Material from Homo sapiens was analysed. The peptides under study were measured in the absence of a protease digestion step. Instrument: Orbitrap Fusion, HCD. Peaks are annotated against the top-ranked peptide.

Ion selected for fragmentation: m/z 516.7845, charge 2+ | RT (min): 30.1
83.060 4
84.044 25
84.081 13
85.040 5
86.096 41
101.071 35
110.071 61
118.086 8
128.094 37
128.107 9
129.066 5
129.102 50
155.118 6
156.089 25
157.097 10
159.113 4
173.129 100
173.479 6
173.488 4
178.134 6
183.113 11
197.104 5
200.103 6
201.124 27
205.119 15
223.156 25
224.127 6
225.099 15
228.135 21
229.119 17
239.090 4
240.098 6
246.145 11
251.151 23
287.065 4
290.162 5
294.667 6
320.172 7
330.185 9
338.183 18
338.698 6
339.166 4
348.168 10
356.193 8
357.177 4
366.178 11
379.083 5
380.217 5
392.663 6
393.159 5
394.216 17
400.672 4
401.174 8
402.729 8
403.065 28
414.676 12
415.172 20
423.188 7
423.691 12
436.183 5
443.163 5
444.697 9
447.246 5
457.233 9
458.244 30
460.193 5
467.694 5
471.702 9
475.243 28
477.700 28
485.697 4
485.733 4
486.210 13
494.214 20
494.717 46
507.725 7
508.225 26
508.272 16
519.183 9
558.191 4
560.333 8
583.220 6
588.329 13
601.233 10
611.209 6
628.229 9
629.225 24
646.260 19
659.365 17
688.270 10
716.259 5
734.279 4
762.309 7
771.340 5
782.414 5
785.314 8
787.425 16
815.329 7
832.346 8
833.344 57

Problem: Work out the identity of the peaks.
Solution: 118.086 (y(1) +V), 246.145 (y(2) +Q), 782.414 (y(7)), 251.151 (b(2) +HI), 338.183 (b(3) +S), 475.243 (b(4) +H), 588.329 (b(5) +I), 294.667 (b(5)^2+), 659.365 (b(6) +A), 330.185 (b(6)^2+), 787.425 (b(7) +Q), 394.216 (b(7)^2+), 458.244 (b(8)^2+ +Q), 228.135 (y(2)-H2O), 229.119 (y(2)-NH3), 356.193 (y(3)-H2O), 357.177 (y(3)-NH3), 320.172 (b(3)-H2O), 457.233 (b(4)-H2O), 223.156 (a(2)), 447.246 (a(4)), 560.333 (a(5)), 508.272 (precursor-NH3^2+), 84.044 (imm Q-NH3), 86.096 (imm L/I), 101.071 (imm Q), 110.071 (imm H)

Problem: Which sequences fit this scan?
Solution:
- HISHIAQQV	99%

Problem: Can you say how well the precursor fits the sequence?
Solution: Against the calculated m/z of 516.7829, the error is +3.1 ppm.

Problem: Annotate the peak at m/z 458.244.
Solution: m/z 458.244 is labelled b(8)^2+, which refers to the first 8 residues (HISHIAQQ), charge 2+.